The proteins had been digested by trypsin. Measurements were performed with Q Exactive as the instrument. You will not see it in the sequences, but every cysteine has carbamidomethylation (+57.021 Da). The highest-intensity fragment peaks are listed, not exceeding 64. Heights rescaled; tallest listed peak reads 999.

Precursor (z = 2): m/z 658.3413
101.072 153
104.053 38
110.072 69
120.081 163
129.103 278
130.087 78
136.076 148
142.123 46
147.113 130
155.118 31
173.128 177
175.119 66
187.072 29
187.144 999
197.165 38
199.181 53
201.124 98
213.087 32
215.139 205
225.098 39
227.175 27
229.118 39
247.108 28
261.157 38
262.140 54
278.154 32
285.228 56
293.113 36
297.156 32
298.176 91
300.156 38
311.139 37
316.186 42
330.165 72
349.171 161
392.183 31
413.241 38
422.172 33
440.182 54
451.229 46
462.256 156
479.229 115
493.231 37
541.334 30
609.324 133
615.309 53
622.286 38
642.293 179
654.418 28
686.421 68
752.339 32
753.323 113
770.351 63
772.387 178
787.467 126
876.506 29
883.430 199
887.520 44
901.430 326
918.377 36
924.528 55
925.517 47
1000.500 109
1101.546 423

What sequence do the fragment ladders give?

Precursor record: m/z 658.3413 | charge 2+ | neutral mass 1314.668 Da.

y ladder as read from the C-terminus, with water plus a proton (19.018) as the base:
y1 147.113: +128.095 = K
y2 262.140: +115.027 = D
y3 349.171: +87.031 = S
y4 462.256: +113.085 = L/I
y5 609.324: +147.068 = F
y6 772.387: +163.063 = Y
y7 901.430: +129.043 = E
y8 1000.500: +99.070 = V
y9 1101.546: +101.046 = T
Last y -> MH+ (whole peptide): 214.13 = a gap (could be L/I + T, in either order)

For the b series, read from the N-terminus and start from a proton (1.007):
b2 215.139: +214.132 = a gap (could be L/I + T, in either order)
b3 316.186: +101.047 = T

Result: [214.132 Da]TVEYFLSDK, incomplete where a mass is shown. L = Leu or Ile.

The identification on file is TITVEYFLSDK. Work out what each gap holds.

214.132 Da is TI, whose residues add up to 214.132.
Whole peptide: calculated 1314.671 Da, measured 1314.668.

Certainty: almost certain, 99%
Fragment ions: imm F 120.081, y1-H2O 129.103, y1-NH3 130.087, imm Y 136.076, y1 147.113, int(TV-CO) 173.128, a2 187.144, int(TV) 201.124, b2 215.139, int(VE) 229.118, int(FL) 261.157, y2 262.140, int(EY) 293.113, b3-H2O 298.176, int(YF) 311.139, b3 316.186, int(TVE) 330.165, y3 349.171, int(VEY) 392.183, int(EYF-H2O) 422.172, int(EYF) 440.182, y4 462.256, int(TVEY) 493.231, y5 609.324, y6 772.387, y7 901.430, y8 1000.500, y9 1101.546
Likely also present: KIIADIYDKDAADSIIIQYGGSMK/4 at m/z 657.85, with y2 278.154, y5 479.229, b5 541.334, y6 642.293, b6 654.418, y7 770.351, y8 883.430